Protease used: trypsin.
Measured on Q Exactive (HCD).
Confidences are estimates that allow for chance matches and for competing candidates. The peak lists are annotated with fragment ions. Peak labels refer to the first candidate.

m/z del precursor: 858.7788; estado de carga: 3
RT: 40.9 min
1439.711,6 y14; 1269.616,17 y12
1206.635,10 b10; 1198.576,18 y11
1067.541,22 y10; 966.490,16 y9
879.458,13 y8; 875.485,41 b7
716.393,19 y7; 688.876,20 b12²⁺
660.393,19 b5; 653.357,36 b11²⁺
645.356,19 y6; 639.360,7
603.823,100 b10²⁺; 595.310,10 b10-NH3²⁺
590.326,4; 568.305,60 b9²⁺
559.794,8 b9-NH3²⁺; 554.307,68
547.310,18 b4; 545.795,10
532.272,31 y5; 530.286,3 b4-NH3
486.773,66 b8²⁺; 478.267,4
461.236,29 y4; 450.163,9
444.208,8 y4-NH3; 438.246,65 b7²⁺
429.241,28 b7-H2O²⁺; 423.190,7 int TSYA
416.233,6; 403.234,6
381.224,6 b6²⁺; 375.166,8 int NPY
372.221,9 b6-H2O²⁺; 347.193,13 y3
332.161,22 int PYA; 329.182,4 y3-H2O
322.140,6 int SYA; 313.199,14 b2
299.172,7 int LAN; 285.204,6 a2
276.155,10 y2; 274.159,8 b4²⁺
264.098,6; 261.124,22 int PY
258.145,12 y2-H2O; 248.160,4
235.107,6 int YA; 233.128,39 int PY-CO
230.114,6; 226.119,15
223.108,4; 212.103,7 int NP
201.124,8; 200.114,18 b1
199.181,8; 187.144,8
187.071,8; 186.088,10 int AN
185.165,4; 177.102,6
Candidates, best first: {"(carb)-RLPHLTNPYAVAMTSYALANAEK": "strong, 85%", "none of these": "very weak, 15%"}
Formula: C114H180N32O34S | Precursor mass error: +3.3 ppm | Intensity explained: 83% | Cleavages seen: 20 of 22 | Precursor neutral mass: 2573.315 Da | Order not fixed by the main ion series: P3-H4, E22-K23